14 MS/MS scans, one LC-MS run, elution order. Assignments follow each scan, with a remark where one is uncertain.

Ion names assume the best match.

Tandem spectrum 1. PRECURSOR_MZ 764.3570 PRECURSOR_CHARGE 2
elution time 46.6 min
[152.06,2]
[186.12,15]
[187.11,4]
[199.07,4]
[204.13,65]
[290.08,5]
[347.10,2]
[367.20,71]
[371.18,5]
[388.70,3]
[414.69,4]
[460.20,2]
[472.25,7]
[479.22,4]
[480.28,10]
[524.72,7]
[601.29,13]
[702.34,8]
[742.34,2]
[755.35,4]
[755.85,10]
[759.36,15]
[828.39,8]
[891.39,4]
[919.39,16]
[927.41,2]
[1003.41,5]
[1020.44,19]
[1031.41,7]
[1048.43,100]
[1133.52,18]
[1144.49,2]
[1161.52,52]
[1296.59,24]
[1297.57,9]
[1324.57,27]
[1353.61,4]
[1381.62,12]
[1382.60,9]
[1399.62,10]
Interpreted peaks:
mz,ion
186.12,y2-H2O
187.11,y2-NH3
204.13,y2
290.08,internal C(+57.02)E
347.10,internal GC(+57.02)E
367.20,y3
371.18,b7-H2O²⁺
460.20,b8²⁺
472.25,b4
480.28,y4
524.72,b9²⁺
601.29,b5
702.34,b6
742.34,b7-NH3
755.35,prec-H2O²⁺
755.85,prec-NH3²⁺
759.36,b7
891.39,a8
919.39,b8
1020.44,a9
1031.41,b9-NH3
1048.43,b9
1133.52,a10
1144.49,b10-NH3
1161.52,b10
1296.59,a11
1324.57,b11
1353.61,y12-H2O
1381.62,b12
Putative peptide: RVSEETGC(+57.02)EIYGK
Reliability: almost certain, 99%
Intensity explained: 90%
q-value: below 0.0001
Species: Ruegeria pomeroyi
Stretches of unproven order: R1-E4

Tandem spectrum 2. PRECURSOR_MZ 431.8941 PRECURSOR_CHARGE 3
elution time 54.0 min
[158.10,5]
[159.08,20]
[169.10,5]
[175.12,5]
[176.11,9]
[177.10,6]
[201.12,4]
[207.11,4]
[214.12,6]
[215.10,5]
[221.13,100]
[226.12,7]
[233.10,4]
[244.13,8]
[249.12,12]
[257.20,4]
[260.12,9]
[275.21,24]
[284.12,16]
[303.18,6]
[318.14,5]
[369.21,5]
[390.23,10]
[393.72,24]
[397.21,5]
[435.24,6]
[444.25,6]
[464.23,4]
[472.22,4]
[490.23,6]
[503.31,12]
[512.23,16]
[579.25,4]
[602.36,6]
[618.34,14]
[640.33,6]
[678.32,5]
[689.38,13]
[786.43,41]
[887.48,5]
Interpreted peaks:
mz,ion
159.08,internal SA
169.10,internal PA
221.13,a2
244.13,internal DK
249.12,b2
257.20,y2-H2O
260.12,internal SAT
275.21,y2
284.12,internal PAD
318.14,b3-H2O
390.23,y3
393.72,y7²⁺
397.21,internal PADI
435.24,y8-H2O²⁺
444.25,y8²⁺
490.23,b5-H2O
512.23,internal PADID
618.34,y5
640.33,internal PADIDK
689.38,y6
786.43,y7
887.48,y8
Putative peptide: TFSATPADIDKK
Reliability: almost certain, 99%
Intensity explained: 78%
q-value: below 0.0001
Species: Ruegeria pomeroyi
Stretches of unproven order: T1-F2, S3-A4, D8-I9

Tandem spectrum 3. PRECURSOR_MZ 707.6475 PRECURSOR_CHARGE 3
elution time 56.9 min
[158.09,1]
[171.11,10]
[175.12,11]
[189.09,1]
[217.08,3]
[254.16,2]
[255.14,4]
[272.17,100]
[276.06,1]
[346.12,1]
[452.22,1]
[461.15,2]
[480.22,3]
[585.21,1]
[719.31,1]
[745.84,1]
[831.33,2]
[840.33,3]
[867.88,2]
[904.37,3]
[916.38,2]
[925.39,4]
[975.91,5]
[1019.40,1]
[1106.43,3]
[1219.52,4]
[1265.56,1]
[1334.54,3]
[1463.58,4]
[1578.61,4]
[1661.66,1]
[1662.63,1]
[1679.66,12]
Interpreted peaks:
mz,ion
158.09,y1-NH3
171.11,b2
175.12,y1
189.09,internal TD-CO
217.08,internal TD
254.16,y2-H2O
255.14,y2-NH3
272.17,y2
276.06,internal C(+57.02)D
346.12,internal TDE
461.15,internal TDED
719.31,y6
745.84,y12²⁺
867.88,b15²⁺
916.38,b16-H2O²⁺
925.39,b16²⁺
975.91,y16²⁺
1265.56,b11
Putative peptide: AVTDEDLSDRYHTAC(+57.02)DPR
Reliability: highly likely, 90%
Intensity explained: 77%
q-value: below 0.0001
Species: Ruegeria pomeroyi
Stretches of unproven order: A1-V2, T3-D6, L7-Y11, T13-C15

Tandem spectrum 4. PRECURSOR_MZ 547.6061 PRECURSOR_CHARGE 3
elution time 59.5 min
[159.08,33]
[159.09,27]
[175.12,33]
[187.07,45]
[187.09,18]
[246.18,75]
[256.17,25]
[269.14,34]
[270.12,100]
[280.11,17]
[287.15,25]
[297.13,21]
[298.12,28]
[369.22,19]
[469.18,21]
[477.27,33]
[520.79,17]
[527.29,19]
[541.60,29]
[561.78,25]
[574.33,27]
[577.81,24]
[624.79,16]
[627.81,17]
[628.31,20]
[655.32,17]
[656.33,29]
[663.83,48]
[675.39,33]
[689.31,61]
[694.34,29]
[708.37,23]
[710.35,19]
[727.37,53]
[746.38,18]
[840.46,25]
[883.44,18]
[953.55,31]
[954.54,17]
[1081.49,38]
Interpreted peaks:
mz,ion
159.09,W immonium
246.18,y2
287.15,a2
297.13,b2-H2O
298.12,b2-NH3
469.18,b4-H2O
477.27,y8²⁺
520.79,y9²⁺
541.60,prec-H2O³⁺
577.81,y10²⁺
624.79,b11-H2O²⁺
655.32,y12-NH3²⁺
663.83,y12²⁺
689.31,b12-H2O²⁺
708.37,internal PPREVE
953.55,y8
Putative peptide: QWGDNSPPREVEVK
Reliability: highly likely, 90%
Intensity explained: 41%
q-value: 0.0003
Species: Ruegeria pomeroyi
Stretches of unproven order: Q1-W2, G3-D4, P7-E12, V13-K14

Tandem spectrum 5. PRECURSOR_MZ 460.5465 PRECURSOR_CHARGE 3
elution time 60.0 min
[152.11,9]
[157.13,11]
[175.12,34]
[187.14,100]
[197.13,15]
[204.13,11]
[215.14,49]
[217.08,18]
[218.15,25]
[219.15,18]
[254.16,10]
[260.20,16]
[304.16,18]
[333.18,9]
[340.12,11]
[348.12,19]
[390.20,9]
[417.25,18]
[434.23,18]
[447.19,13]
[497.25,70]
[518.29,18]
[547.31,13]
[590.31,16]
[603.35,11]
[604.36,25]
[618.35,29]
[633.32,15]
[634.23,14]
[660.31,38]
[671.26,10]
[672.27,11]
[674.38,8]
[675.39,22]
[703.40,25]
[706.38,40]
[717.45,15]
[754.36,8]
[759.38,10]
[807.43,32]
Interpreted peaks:
mz,ion
175.12,y1
304.16,y2
417.25,y3
518.29,y4
633.32,y5
634.23,b5
Putative peptide: YMHSDIDTLER
Reliability: about even, 45%
Other contenders: YMHSDIDTIER [about even, 45%]
The sequence fits with Ile and with Leu.

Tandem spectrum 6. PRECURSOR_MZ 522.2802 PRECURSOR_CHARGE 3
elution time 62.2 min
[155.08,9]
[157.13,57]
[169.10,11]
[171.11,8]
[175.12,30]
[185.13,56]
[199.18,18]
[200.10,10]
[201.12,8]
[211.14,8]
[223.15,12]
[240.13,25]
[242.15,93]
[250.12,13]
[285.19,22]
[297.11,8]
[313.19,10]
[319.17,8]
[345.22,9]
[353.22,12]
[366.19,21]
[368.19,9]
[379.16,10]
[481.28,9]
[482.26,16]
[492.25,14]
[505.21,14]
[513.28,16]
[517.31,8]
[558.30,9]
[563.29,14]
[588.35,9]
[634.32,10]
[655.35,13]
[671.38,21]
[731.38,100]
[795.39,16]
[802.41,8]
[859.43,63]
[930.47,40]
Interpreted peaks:
mz,ion
175.12,y1
558.30,y5-NH3
655.35,y12²⁺
671.38,b7
795.39,y7
Putative peptide: VGVNISTVYGTLGER
Reliability: highly likely, 90%
Intensity explained: 11%
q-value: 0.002
Species: Ruegeria pomeroyi
Stretches of unproven order: V1-V3, N4-T7, Y9-E14

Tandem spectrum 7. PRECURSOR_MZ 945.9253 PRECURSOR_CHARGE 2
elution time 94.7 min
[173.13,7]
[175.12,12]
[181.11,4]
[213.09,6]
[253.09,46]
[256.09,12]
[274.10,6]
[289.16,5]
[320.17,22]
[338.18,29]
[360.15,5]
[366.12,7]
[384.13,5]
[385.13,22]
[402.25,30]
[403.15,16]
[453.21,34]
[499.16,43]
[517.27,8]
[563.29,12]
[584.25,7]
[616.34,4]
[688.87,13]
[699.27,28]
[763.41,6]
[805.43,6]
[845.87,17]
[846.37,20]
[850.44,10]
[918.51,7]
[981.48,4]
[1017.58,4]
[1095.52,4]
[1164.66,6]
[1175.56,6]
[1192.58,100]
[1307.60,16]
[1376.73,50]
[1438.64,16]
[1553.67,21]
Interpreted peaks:
mz,ion
173.13,a2
175.12,y1
213.09,internal DP
253.09,internal HD
289.16,y2
320.17,b3-H2O
338.18,b3
384.13,internal HDM
402.25,y3
453.21,b4
499.16,internal HDMD
517.27,y4
584.25,b5
616.34,y5
699.27,b6
763.41,y6
845.87,y14²⁺
846.37,y14²⁺ isotope
850.44,y7
981.48,y8
1095.52,y9
1175.56,y10-NH3
1192.58,y10
1307.60,y11
1438.64,y12
1553.67,y13
Putative peptide: SIHDMDPNMSFVDLNR
Reliability: almost certain, 99%
Intensity explained: 75%
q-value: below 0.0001
Species: Ruegeria pomeroyi
Stretches of unproven order: S1-I2
Probably co-isolated: DGTEIPDFVLNKPQYR (2+), giving b3 274.10, b4 403.15, y4 563.29, y6 805.43, y7 918.51, y8 1017.58, y9 1164.66, y11 1376.73

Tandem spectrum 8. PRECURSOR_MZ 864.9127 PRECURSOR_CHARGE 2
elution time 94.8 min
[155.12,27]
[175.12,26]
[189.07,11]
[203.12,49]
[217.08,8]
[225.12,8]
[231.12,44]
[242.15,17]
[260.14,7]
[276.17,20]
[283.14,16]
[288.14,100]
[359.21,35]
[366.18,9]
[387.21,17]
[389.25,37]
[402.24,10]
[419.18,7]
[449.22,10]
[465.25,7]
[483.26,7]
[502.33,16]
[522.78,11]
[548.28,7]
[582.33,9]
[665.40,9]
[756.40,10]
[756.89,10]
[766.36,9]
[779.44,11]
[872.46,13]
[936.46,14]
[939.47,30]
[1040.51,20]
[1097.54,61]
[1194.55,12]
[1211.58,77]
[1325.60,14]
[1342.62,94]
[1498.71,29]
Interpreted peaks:
mz,ion
175.12,y1
189.07,internal MG
203.12,a2
231.12,b2
260.14,a3
276.17,y2
288.14,b3
359.21,a4
387.21,b4
389.25,y3
419.18,internal MGVM
502.33,y4
665.40,y5
779.44,y6
939.47,y7
1040.51,y8
1097.54,y9
1194.55,y10-NH3
1211.58,y10
1325.60,y11-NH3
1342.62,y11
1498.71,y13
Putative peptide: VMGVMNGTC(+57.02)NYILTR
Reliability: almost certain, 99%
Intensity explained: 79%
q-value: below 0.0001
Species: Ruegeria pomeroyi
Stretches of unproven order: V1-M2
Probably co-isolated: LQPGQTVVEATSGNTGIGLAM(+15.99)VC(+57.02)AAK (3+), giving b2 242.15, y4 449.22, y5 548.28, y7 766.36, y9 936.46

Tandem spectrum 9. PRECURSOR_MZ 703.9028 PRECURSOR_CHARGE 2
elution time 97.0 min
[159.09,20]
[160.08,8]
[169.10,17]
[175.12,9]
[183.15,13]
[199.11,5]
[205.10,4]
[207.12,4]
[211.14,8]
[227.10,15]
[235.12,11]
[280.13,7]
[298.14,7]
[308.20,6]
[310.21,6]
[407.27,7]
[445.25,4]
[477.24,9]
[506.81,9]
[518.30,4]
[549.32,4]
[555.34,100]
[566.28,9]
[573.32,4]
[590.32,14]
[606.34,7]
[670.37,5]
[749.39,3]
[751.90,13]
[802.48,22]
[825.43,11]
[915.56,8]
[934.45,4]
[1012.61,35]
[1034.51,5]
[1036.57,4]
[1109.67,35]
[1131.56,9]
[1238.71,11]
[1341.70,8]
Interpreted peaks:
mz,ion
169.10,b2
175.12,y1
183.15,internal PI-CO
199.11,internal PE-CO
211.14,internal PI
227.10,internal PE
280.13,b3-H2O
298.14,b3
308.20,internal PPI
310.21,internal PIV
407.27,internal PPIV
477.24,y4
506.81,y9²⁺
555.34,y10²⁺
590.32,y5
802.48,y7
915.56,y8
1012.61,y9
1109.67,y10
1238.71,y11
Putative peptide: APEPPIVILTSNR
Reliability: almost certain, 99%
Intensity explained: 71%
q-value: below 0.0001
Species: Ruegeria pomeroyi
Stretches of unproven order: A1-P2, V7-I8, T10-N12

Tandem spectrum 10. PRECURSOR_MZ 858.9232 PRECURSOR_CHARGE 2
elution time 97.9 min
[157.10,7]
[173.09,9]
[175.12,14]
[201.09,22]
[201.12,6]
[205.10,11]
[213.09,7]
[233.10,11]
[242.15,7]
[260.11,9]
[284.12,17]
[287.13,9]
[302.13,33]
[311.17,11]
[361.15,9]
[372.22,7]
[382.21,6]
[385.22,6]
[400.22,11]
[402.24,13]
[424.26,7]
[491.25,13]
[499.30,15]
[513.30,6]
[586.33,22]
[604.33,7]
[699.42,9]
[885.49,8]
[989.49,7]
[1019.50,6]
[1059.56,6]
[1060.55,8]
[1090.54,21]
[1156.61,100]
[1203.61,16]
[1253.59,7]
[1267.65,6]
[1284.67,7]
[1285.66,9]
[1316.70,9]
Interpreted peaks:
mz,ion
173.09,a2
175.12,y1
201.09,b2
201.12,internal IS
205.10,internal TM-CO
233.10,internal TM
260.11,internal MQ
284.12,b3-H2O
302.13,b3
361.15,internal TMQ
385.22,y3-NH3
499.30,y4
586.33,y5
699.42,y6
885.49,y7
1059.56,y9
1156.61,y10
1267.65,y11-NH3
1284.67,y11
Putative peptide: AETMQPSSWISPNLR
Reliability: almost certain, 99%
Intensity explained: 62%
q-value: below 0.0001
Species: Ruegeria pomeroyi
Stretches of unproven order: A1-E2, P12-L14

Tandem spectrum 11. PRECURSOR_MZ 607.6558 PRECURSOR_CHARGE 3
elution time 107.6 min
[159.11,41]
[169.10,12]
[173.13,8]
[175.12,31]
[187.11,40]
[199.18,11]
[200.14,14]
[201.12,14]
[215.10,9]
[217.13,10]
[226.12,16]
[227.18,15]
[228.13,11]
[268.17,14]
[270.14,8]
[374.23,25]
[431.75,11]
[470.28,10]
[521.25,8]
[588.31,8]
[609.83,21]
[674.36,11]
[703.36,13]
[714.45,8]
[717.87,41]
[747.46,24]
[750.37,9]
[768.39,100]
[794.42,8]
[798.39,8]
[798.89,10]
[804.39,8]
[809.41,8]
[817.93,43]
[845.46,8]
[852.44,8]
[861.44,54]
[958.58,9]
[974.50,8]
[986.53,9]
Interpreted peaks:
mz,ion
159.11,a2
169.10,b2-H2O
173.13,internal VT-CO
175.12,y1
187.11,b2
200.14,internal NL-CO
201.12,internal VT
228.13,internal NL
268.17,b3-H2O
374.23,y6²⁺
431.75,y7²⁺
470.28,y4-NH3
609.83,y10²⁺
674.36,y11²⁺
717.87,y12²⁺
747.46,y6
768.39,y13²⁺
809.41,y14-NH3²⁺
817.93,y14²⁺
845.46,y7-NH3
852.44,y15-H2O²⁺
861.44,y15²⁺
974.50,y8-NH3
Putative peptide: VSVTSENLEDFLGVRR
Reliability: almost certain, 99%
Intensity explained: 77%
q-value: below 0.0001
Species: Ruegeria pomeroyi
Stretches of unproven order: N7-E9, F11-R15

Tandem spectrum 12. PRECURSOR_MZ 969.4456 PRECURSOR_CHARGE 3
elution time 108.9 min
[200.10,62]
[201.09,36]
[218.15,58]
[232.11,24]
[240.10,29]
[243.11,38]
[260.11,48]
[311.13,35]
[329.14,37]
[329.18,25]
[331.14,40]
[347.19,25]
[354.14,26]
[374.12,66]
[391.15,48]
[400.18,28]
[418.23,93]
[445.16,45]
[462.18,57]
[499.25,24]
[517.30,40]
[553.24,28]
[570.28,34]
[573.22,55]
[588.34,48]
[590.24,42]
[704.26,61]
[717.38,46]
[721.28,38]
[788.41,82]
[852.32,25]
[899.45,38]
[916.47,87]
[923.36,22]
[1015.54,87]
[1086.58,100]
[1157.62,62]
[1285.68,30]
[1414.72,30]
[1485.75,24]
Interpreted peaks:
mz,ion
200.10,internal AQ
201.09,internal AE
218.15,y2
232.11,a2
243.11,internal QN
260.11,b2
311.13,internal QAE-H2O
329.14,internal QAE
329.18,y3-H2O
331.14,internal MAQ
347.19,y3
374.12,b3-NH3
391.15,b3
400.18,internal AEQA
418.23,y4
445.16,b4-NH3
462.18,b4
517.30,y5
573.22,b5-NH3
588.34,y6
590.24,b5
704.26,b6-NH3
717.38,y7
721.28,b6
788.41,y8
852.32,b7
899.45,y9-NH3
916.47,y9
923.36,b8
1015.54,y10
1086.58,y11
1157.62,y12
1285.68,y13
1414.72,y14
1485.75,y15
Putative peptide: QMMAQMMAQQNQAEQAAVQAEAVAEAK
Reliability: almost certain, 99%
Intensity explained: 92%
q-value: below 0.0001
Species: Ruegeria pomeroyi
Stretches of unproven order: Q1-M2, Q9-Q12, A26-K27

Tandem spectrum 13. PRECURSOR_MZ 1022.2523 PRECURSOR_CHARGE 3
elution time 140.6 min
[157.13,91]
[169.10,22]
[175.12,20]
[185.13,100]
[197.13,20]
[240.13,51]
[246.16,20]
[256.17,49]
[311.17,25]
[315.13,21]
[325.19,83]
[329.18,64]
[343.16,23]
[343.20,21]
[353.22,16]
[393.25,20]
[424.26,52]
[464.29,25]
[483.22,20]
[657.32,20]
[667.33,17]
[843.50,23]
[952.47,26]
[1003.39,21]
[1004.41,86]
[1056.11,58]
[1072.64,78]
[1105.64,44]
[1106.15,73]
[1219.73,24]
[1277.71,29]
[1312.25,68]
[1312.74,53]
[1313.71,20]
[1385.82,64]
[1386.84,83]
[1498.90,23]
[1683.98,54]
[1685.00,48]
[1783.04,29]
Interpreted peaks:
mz,ion
157.13,a2
185.13,b2
197.13,y3²⁺
256.17,b3
315.13,internal ADGA
325.19,b4-H2O
329.18,internal ASVA
343.16,internal VADG
343.20,b4
393.25,y3
424.26,b5-H2O
464.29,y4
1056.11,y22²⁺
1072.64,y10
1105.64,y23²⁺
1106.15,y23²⁺ isotope
1312.25,y28²⁺
1385.82,y14
1498.90,y15
1683.98,y17
1783.04,y18
Putative peptide: AIASVADGAVVGSAIVGQIGAGKPVAEVLAFVK
Reliability: highly likely, 90%
Intensity explained: 63%
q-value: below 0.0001
Species: Ruegeria pomeroyi
Stretches of unproven order: A1-I2, A6-V10, G12-I15, G17-Q18, G20-K23, P24-L29, F31-K33

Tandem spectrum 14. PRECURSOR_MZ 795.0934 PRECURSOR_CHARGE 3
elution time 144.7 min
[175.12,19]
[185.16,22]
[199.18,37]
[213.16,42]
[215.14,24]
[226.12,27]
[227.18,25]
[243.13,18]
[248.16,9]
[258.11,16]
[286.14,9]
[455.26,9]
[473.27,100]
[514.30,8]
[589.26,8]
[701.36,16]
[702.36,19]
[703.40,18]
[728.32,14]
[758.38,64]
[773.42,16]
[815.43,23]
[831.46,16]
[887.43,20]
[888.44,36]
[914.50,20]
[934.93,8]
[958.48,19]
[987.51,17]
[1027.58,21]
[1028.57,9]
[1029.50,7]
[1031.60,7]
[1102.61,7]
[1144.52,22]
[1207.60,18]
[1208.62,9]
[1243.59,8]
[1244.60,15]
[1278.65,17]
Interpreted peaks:
mz,ion
185.16,internal VL-CO
199.18,a2
213.16,internal VL
226.12,internal PQ
227.18,b2
248.16,y2
258.11,internal DAA
286.14,internal VDA
455.26,y4-H2O
473.27,y4
701.36,y6
758.38,y7
815.43,b8
887.43,y8
914.50,b9
1027.58,b10
1029.50,y10
1144.52,y11
1243.59,y12
Putative peptide: ILSMVDGVVLLVDAAEGPMPQTK
Reliability: almost certain, 99%
Intensity explained: 61%
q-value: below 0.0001
Species: Ruegeria pomeroyi
Stretches of unproven order: S3-V8, P18-M19, P20-Q21, T22-K23

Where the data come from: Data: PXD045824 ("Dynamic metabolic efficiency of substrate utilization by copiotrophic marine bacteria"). Organisms in this study: Alteromonas macleodii and Ruegeria pomeroyi DSS-3. Conditions of this sample: strain: DSS-3; material: cells; medium: acetate. The sample was digested using trypsin. Spectrometer: Orbitrap Fusion.